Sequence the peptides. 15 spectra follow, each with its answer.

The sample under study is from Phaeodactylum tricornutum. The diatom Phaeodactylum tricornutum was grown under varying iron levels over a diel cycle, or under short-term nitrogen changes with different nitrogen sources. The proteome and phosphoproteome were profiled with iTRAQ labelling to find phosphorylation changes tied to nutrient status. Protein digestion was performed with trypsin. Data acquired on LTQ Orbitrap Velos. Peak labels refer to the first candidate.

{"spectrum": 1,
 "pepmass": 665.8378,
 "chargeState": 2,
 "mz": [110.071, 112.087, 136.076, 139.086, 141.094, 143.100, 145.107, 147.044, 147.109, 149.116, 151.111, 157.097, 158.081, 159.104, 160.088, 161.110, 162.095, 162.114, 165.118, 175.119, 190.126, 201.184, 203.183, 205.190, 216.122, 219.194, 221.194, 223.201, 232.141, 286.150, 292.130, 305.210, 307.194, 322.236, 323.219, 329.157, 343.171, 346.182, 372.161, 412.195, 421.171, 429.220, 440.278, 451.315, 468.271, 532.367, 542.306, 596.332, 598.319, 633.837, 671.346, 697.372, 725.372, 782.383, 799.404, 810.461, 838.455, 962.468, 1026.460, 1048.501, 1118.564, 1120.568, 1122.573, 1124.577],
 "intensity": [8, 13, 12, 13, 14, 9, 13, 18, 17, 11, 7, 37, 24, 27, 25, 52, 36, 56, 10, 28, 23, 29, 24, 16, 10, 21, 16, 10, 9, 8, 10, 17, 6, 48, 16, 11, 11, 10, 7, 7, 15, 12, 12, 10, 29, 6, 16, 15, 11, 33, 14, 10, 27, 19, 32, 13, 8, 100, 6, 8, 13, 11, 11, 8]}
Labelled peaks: 112.09 = imm. R-NH3; 136.08 = imm. Y; 175.12 = y1; 232.14 = y2; 305.21 = cleaved tag; 329.16 = y3-NH3; 346.18 = y3; 429.22 = y4-CH4SO; 440.28 = a1; 468.27 = b1; 542.31 = y5-CH4SO; 596.33 = b2; 633.84 = precursor-CH4SO 2+; 671.35 = y6-CH4SO; 697.37 = a3; 725.37 = b3; 799.40 = y7-CH4SO; 810.46 = a4; 838.46 = b4
Assignment: [iTRAQ8plex]-YQEIM[Oxidation]NGR, probability 0.90

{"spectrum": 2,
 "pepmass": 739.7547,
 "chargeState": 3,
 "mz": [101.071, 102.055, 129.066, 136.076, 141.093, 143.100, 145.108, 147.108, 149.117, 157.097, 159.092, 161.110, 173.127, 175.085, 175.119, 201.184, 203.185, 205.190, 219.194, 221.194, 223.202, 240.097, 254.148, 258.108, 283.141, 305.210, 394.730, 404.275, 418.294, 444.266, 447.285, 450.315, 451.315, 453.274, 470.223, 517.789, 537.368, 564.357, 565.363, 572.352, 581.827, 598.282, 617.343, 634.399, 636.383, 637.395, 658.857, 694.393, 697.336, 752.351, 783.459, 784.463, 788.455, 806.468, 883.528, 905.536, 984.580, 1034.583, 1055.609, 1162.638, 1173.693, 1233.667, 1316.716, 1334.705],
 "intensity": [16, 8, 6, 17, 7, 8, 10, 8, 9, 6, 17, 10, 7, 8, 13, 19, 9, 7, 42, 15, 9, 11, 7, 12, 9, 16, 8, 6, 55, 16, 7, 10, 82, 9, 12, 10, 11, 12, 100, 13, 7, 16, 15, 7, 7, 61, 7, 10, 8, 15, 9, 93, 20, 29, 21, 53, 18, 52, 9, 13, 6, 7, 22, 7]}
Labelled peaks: 101.07 = imm. Q; 102.06 = imm. E; 159.09 = imm. W; 240.10 = int(EQ-H2O); 258.11 = int(EQ); 305.21 = cleaved tag; 418.29 = b1; 451.32 = y1; 470.22 = int(PGSVE); 537.37 = a2; 565.36 = b2; 598.28 = int(PGSVEQ); 637.40 = y2; 784.46 = y3; 788.46 = b5-H2O; 806.47 = b5; 883.53 = y4; 905.54 = b6; 984.58 = y5; 1034.58 = b7; 1055.61 = y6; 1162.64 = b8; 1233.67 = b9; 1316.72 = b10-H2O; 1334.71 = b10
Assignment: [iTRAQ8plex]-LFPGSVEQATVFWK[iTRAQ8plex], probability 0.99

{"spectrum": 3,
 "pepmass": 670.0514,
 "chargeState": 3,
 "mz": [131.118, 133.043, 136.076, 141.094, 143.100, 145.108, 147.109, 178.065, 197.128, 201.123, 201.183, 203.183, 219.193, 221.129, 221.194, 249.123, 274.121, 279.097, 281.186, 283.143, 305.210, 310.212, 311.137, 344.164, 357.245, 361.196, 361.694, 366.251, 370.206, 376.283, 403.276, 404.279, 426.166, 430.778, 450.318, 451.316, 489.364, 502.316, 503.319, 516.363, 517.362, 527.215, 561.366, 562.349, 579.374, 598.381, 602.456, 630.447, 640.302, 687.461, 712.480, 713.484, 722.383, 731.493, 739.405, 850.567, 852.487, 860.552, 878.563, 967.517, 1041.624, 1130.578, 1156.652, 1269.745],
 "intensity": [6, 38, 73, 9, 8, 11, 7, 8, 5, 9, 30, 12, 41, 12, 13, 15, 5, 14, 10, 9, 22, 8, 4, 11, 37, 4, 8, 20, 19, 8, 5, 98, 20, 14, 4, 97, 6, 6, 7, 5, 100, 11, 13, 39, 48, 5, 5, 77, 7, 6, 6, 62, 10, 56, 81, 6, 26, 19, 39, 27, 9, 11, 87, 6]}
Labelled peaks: 133.04 = imm. C(cam); 136.08 = imm. Y; 221.13 = int(TF-CO); 249.12 = int(TF); 274.12 = int(LC[Carbamidomethyl]); 279.10 = int(YD); 283.14 = int(FY-CO); 305.21 = cleaved tag; 311.14 = int(FY); 361.69 = y3-NH3 2+; 370.21 = y3 2+; 376.28 = a1; 404.28 = b1; 426.17 = int(FYD); 451.32 = y1; 489.36 = a2; 517.36 = b2; 527.22 = int(TFYD); 561.37 = y2-H2O; 562.35 = y2-NH3; 579.37 = y2; 602.46 = a3; 630.45 = b3; 713.48 = b4-H2O; 722.38 = y3-NH3; 731.49 = b4; 739.41 = y3; 850.57 = a5; 852.49 = y4; 860.55 = b5-H2O; 878.56 = b5; 967.52 = y5; 1041.62 = b6; 1130.58 = y6; 1156.65 = b7; 1269.75 = b8
Assignment: [iTRAQ8plex]-VIITFYDLC[Carbamidomethyl]QK[iTRAQ8plex], probability 0.99

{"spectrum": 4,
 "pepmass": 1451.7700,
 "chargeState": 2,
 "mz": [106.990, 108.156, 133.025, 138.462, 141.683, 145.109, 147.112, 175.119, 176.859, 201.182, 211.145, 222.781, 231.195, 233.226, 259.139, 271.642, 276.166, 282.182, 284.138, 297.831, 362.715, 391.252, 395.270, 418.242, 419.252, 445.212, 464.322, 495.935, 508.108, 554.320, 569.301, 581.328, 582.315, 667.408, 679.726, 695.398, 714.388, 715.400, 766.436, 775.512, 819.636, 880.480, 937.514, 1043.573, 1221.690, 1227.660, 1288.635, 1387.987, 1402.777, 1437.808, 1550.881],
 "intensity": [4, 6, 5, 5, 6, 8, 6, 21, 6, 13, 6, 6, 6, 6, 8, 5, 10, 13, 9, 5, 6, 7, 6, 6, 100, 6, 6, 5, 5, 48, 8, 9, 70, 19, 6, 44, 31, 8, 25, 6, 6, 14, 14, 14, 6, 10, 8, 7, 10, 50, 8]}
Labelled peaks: 175.12 = y1; 211.15 = int(LP); 259.14 = y2-NH3; 276.17 = y2; 282.18 = int(PIA); 391.25 = a1; 419.25 = b1; 554.32 = a2; 582.32 = b2; 667.41 = a3; 695.40 = b3; 714.39 = y7-CH4SO; 766.44 = b4; 880.48 = b5; 937.51 = b6; 1227.66 = y12-CH4SO; 1288.64 = b9; 1550.88 = y15-CH4SO
Assignment: [iTRAQ8plex]-NYLANGYTSLPIAITVEGANIM[Oxidation]TR, probability 0.90

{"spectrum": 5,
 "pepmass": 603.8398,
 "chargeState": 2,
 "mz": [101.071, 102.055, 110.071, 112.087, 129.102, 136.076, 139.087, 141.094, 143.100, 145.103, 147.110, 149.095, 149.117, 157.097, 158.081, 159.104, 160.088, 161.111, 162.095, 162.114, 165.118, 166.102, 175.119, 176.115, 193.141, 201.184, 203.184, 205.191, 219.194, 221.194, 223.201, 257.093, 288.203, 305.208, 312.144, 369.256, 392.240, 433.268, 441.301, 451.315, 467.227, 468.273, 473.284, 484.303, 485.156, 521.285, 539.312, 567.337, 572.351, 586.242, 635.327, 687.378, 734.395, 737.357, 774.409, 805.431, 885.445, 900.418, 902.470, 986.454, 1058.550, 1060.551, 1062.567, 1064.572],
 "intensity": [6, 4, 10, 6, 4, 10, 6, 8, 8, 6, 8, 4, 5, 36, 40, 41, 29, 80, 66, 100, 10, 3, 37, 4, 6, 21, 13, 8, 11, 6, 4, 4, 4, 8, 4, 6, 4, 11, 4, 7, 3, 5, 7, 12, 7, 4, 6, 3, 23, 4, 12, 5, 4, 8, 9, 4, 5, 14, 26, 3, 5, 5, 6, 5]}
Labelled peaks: 101.07 = imm. Q; 112.09 = imm. R-NH3; 175.12 = y1; 288.20 = y2; 433.27 = b1; 473.28 = y4; 572.35 = y5; 635.33 = b3; 687.38 = y6; 734.40 = b4; 774.41 = y7; 805.43 = b5
Assignment: [iTRAQ8plex]-QSDVANLR, probability 0.99

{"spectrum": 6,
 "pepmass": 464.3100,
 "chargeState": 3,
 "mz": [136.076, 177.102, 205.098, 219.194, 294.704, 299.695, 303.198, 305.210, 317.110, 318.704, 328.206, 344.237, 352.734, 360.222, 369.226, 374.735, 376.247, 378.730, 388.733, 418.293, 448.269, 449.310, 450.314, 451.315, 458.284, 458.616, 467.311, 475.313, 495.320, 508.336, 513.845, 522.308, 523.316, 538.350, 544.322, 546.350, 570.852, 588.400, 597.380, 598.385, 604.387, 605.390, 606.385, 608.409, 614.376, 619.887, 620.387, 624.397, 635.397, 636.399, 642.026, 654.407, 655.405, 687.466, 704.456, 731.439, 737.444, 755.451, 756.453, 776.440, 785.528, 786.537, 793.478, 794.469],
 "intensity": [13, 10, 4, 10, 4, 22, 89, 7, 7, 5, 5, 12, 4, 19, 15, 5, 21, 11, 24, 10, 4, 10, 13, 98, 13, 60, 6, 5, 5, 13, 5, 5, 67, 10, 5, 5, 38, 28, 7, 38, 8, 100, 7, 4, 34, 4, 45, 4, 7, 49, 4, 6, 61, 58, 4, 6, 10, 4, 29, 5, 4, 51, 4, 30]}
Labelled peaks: 303.20 = y3 2+; 305.21 = cleaved tag; 352.73 = y4 2+; 418.29 = b1; 451.32 = y1; 475.31 = b2; 508.34 = y2; 588.40 = b3; 605.39 = y3; 687.47 = b4; 704.46 = y4; 786.54 = b5
Assignment: [iTRAQ8plex]-LGLVVPGK[iTRAQ8plex], probability 0.99

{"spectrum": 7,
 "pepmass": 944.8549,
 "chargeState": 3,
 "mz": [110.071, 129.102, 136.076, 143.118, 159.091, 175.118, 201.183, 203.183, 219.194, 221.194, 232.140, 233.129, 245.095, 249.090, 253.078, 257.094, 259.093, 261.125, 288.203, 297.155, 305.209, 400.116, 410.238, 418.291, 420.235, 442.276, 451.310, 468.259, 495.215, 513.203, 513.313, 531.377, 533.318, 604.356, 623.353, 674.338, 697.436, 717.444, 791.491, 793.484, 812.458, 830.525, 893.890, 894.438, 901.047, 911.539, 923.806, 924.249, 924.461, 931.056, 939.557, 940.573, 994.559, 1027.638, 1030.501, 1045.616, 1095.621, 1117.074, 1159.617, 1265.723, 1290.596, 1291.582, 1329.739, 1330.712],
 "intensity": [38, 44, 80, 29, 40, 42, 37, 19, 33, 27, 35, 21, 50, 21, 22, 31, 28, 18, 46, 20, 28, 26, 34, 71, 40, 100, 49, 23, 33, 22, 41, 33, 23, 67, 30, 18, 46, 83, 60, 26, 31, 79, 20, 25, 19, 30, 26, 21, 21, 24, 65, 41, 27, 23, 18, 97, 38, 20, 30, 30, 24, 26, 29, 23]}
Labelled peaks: 175.12 = y1; 232.14 = y2; 305.21 = cleaved tag; 420.24 = b1; 442.28 = y4; 513.31 = y5; 533.32 = b2; 604.36 = b3; 697.44 = y7; 717.44 = b4; 812.46 = y8; 830.53 = b5; 911.54 = y9; 994.56 = y10-CH4SO; 1045.62 = b7; 1159.62 = y11; 1265.72 = y13-CH4SO
Assignment: [iTRAQ8plex]-DIALINTPM[Oxidation]LTGITM[Oxidation]VDALAPIGR, probability 0.99

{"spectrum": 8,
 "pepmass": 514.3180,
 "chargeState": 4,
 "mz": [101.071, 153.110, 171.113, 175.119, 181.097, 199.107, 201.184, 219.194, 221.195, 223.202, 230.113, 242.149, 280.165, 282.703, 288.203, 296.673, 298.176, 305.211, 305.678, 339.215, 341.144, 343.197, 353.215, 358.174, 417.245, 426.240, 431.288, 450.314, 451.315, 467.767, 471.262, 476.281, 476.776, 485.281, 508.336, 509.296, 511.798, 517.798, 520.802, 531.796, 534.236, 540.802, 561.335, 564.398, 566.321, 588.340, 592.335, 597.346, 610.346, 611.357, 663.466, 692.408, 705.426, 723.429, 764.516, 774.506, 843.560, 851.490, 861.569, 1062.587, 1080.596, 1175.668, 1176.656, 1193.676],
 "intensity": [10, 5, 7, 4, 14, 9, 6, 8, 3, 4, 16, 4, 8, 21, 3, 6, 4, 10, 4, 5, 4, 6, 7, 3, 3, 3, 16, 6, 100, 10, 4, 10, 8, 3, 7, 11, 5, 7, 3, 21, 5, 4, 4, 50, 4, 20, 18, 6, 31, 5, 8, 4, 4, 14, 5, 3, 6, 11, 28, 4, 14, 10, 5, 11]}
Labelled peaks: 101.07 = imm. Q; 171.11 = int(PT-CO); 181.10 = int(PT-H2O); 199.11 = int(PT); 230.11 = int(QT); 242.15 = int(LQ); 280.17 = int(PTV-H2O); 282.70 = y2 2+; 298.18 = int(PTV); 305.21 = cleaved tag; 343.20 = int(TLQ); 431.29 = y5 2+; 451.32 = y1; 509.30 = b2; 564.40 = y2; 592.34 = b3-H2O; 610.35 = b3; 663.47 = y3; 705.43 = b4-H2O; 723.43 = b4; 764.52 = y4; 843.56 = y5-H2O; 851.49 = b5; 861.57 = y5; 1062.59 = b7-H2O; 1080.60 = b7; 1175.67 = b8-H2O; 1176.66 = b8-NH3; 1193.68 = b8
Assignment: [iTRAQ8plex]-FGTLQTQIPTVIK[iTRAQ8plex], probability 0.99

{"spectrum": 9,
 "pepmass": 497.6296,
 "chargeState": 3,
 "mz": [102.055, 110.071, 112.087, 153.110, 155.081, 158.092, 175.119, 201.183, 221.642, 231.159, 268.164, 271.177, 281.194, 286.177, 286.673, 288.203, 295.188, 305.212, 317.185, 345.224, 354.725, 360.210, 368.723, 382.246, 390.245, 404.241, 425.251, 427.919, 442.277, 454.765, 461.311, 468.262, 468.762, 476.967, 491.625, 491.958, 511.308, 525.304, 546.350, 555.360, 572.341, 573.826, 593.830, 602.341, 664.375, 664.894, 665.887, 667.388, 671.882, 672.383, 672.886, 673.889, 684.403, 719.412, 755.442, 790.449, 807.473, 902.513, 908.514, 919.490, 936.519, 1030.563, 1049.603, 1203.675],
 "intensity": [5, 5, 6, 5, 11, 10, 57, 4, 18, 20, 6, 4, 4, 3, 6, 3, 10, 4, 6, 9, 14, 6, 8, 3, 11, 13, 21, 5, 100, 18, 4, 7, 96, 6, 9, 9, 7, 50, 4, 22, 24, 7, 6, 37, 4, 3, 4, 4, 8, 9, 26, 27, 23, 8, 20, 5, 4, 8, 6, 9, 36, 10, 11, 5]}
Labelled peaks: 102.06 = imm. E; 112.09 = imm. R-NH3; 155.08 = int(PG); 158.09 = y1-NH3; 175.12 = y1; 221.64 = y4 2+; 231.16 = b1 2+; 268.16 = int(IPG); 271.18 = y2-NH3; 286.67 = b2-NH3 2+; 288.20 = y2; 295.19 = b2 2+; 305.21 = cleaved tag; 345.22 = y3; 360.21 = b3-NH3 2+; 368.72 = b3 2+; 404.24 = b4 2+; 425.25 = y4-NH3; 442.28 = y4; 461.31 = b1; 468.76 = b5 2+; 491.63 = precursor-H2O 3+; 491.96 = precursor-NH3 3+; 525.30 = b6 2+; 555.36 = y5; 572.34 = b2-NH3; 573.83 = b7 2+; 593.83 = b8-NH3 2+; 602.34 = b8 2+; 684.40 = y6; 719.41 = b3-NH3; 755.44 = y7; 790.45 = b4-NH3; 807.47 = b4; 902.51 = y8; 919.49 = b5-NH3; 936.52 = b5; 1030.56 = y9; 1049.60 = b6; 1203.68 = b8
Assignment: [iTRAQ8plex]-RQFAEIPGLR, probability 0.99

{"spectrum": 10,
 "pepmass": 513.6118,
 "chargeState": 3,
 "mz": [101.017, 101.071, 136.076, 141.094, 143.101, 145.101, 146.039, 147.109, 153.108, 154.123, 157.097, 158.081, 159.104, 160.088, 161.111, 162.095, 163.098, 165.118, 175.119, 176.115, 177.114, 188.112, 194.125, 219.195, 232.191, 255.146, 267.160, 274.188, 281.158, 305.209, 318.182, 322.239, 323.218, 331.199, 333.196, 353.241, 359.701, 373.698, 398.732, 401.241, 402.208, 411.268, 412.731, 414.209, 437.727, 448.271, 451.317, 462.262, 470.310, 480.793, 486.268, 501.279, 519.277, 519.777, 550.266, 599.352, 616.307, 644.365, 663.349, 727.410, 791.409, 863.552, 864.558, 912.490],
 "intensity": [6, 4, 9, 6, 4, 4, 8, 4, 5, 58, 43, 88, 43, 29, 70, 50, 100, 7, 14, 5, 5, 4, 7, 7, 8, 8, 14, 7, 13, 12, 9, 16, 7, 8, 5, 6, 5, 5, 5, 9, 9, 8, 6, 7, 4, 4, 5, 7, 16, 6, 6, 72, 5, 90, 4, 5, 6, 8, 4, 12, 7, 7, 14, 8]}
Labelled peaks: 101.07 = imm. Q; 136.08 = imm. Y; 175.12 = y1; 331.20 = b3 2+; 412.73 = b4 2+; 462.26 = b5 2+; 501.28 = y4; 519.78 = b6 2+; 616.31 = y5; 644.37 = b3-NH3
Assignment: [iTRAQ8plex]-RAEYVDPQTR, probability 0.98

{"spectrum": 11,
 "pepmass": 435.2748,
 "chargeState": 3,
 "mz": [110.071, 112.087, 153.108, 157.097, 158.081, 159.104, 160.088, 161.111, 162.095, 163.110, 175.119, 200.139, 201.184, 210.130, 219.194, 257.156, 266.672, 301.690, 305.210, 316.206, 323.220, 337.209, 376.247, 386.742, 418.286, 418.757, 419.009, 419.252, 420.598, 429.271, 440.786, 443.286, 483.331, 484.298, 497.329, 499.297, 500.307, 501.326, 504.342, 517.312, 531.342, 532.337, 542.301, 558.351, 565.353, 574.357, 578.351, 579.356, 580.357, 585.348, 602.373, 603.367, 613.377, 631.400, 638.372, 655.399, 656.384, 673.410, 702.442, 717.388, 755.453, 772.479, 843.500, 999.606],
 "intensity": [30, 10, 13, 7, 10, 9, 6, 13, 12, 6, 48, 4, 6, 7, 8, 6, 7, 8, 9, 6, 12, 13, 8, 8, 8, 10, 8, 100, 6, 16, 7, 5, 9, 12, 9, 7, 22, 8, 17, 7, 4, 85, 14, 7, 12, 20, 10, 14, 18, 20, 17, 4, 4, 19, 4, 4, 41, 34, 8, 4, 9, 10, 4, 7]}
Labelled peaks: 112.09 = imm. R-NH3; 175.12 = y1; 301.69 = y5 2+; 305.21 = cleaved tag; 337.21 = y6 2+; 386.74 = y7 2+; 419.25 = b1; 429.27 = precursor-H2O 3+; 443.29 = y8 2+; 484.30 = y4-NH3; 501.33 = y4; 504.34 = a2; 532.34 = b2; 565.35 = b8 2+; 585.35 = y5-NH3; 602.37 = y5; 655.40 = y6-H2O; 656.38 = y6-NH3; 673.41 = y6; 702.44 = b4; 755.45 = y7-NH3; 772.48 = y7
Assignment: [iTRAQ8plex]-NLVATGLRR, probability 0.99

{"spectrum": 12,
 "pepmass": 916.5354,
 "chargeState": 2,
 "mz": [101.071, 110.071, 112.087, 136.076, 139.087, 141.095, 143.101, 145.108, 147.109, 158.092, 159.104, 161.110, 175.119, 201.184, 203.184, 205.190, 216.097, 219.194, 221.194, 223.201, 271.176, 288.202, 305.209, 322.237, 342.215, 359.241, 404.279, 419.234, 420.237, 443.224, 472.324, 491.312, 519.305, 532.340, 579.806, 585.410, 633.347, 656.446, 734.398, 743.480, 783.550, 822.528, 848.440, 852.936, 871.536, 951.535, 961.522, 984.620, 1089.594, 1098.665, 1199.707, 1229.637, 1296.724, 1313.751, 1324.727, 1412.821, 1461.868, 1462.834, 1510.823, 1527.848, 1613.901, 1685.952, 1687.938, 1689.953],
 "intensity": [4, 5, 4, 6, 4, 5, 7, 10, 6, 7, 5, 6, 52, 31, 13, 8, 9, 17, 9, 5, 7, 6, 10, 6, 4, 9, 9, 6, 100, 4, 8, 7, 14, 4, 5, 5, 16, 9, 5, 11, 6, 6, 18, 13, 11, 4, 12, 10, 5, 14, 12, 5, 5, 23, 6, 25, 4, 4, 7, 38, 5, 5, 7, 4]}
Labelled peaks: 101.07 = imm. Q; 112.09 = imm. R-NH3; 158.09 = y1-NH3; 175.12 = y1; 216.10 = int(NT); 271.18 = y2-NH3; 288.20 = y2; 342.22 = y3-NH3; 359.24 = y3; 420.24 = b1; 443.22 = int(NTNL); 472.32 = y4; 491.31 = a2; 519.31 = b2; 585.41 = y5; 633.35 = b3; 656.45 = y6; 734.40 = b4; 743.48 = y7; 848.44 = b5; 871.54 = y8; 961.52 = b6; 984.62 = y9; 1089.59 = b7; 1098.67 = y10; 1199.71 = y11; 1229.64 = b9-H2O; 1296.72 = y12-NH3; 1313.75 = y12; 1412.82 = y13; 1527.85 = b12-NH3
Assignment: [iTRAQ8plex]-DVNTNLQSAILALR, probability 0.99

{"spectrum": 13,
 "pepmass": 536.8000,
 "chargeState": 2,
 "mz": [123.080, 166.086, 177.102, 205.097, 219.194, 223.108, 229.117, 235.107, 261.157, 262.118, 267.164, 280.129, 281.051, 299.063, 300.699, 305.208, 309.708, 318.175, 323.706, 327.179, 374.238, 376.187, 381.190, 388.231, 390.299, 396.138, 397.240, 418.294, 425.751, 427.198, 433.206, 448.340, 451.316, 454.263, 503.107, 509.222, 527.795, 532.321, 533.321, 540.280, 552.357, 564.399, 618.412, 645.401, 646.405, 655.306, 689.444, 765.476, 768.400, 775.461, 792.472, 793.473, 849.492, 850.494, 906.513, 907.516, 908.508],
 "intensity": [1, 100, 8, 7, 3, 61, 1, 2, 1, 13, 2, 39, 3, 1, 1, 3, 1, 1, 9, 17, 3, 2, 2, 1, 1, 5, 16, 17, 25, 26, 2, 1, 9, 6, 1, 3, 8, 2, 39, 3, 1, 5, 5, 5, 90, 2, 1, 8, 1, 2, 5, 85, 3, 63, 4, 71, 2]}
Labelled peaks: 166.09 = y1; 205.10 = y2-H2O; 223.11 = y2; 229.12 = int(DI); 261.16 = int(IF); 262.12 = y3-H2O; 280.13 = y3; 376.19 = int(DIF); 390.30 = a1; 418.29 = b1; 427.20 = y4; 433.21 = int(DIFG); 527.80 = precursor-H2O 2+; 533.32 = b2; 540.28 = y5; 618.41 = a3; 646.41 = b3; 655.31 = y6; 765.48 = a4; 775.46 = b4-H2O; 793.47 = b4; 850.49 = b5; 907.52 = b6
Assignment: [iTRAQ8plex]-IDIFGGF, probability 0.99

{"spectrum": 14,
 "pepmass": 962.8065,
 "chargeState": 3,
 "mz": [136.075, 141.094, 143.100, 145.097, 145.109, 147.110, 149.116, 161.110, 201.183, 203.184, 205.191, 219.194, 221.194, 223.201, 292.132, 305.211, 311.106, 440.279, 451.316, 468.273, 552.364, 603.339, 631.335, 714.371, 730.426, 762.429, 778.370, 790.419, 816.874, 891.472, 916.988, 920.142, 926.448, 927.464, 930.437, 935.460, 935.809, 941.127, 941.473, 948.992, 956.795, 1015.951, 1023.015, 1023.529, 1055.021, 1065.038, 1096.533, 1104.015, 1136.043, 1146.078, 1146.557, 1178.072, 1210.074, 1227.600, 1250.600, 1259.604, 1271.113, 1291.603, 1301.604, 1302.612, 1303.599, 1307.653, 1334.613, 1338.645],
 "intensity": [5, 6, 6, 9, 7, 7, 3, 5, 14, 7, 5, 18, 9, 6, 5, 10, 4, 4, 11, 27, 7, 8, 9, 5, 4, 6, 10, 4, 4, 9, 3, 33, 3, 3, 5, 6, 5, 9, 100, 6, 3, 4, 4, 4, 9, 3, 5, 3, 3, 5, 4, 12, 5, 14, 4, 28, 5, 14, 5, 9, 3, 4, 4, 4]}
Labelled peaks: 136.08 = imm. Y; 305.21 = cleaved tag; 440.28 = a1; 451.32 = y1; 468.27 = b1; 552.36 = y2; 603.34 = a2; 631.34 = b2; 714.37 = b3-CH4SO; 730.43 = y10-CH4SO 2+; 762.43 = y10 2+; 778.37 = b3; 916.99 = y13-CH4SO 2+; 926.45 = b5-CH4SO; 941.47 = precursor-CH4SO 3+; 948.99 = y13 2+; 956.80 = precursor-H2O 3+; 1055.02 = y15 2+; 1104.02 = b15 2+; 1178.07 = y17-CH4SO 2+; 1210.07 = y17 2+
Assignment: [iTRAQ8plex]-YYM[Oxidation]PDEEDRAM[Oxidation]VQELQTK[iTRAQ8plex], probability 0.90

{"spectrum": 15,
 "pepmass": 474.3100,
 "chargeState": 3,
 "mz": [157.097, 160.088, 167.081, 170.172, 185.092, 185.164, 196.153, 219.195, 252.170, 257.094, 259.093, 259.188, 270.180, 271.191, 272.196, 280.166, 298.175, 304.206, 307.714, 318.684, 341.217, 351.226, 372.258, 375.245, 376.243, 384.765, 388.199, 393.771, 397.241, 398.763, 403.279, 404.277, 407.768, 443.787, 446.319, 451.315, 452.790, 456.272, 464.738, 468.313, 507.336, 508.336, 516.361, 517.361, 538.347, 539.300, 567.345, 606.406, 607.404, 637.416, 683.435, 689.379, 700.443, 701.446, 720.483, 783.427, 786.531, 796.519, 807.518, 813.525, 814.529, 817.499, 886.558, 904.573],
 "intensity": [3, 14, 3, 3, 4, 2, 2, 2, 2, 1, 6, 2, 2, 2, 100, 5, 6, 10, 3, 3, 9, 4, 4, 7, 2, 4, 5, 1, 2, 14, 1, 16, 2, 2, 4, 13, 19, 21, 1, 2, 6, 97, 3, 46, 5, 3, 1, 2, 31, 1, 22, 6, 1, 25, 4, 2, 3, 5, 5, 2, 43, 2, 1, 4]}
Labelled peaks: 157.10 = int(VG); 167.08 = int(PS-H2O); 185.09 = int(PS); 270.18 = int(LVG); 280.17 = int(IPS-H2O); 298.18 = int(IPS); 304.21 = y3 2+; 397.24 = int(PSLV); 404.28 = b1; 443.79 = y6-H2O 2+; 451.32 = y1; 452.79 = y6 2+; 468.31 = precursor-H2O 3+; 508.34 = y2; 517.36 = b2; 607.40 = y3; 683.44 = b4-H2O; 701.45 = b4; 720.48 = y4; 786.53 = a5; 796.52 = b5-H2O; 807.52 = y5; 814.53 = b5; 886.56 = y6-H2O; 904.57 = y6
Assignment: [iTRAQ8plex]-VIPSLVGK[iTRAQ8plex], probability 0.90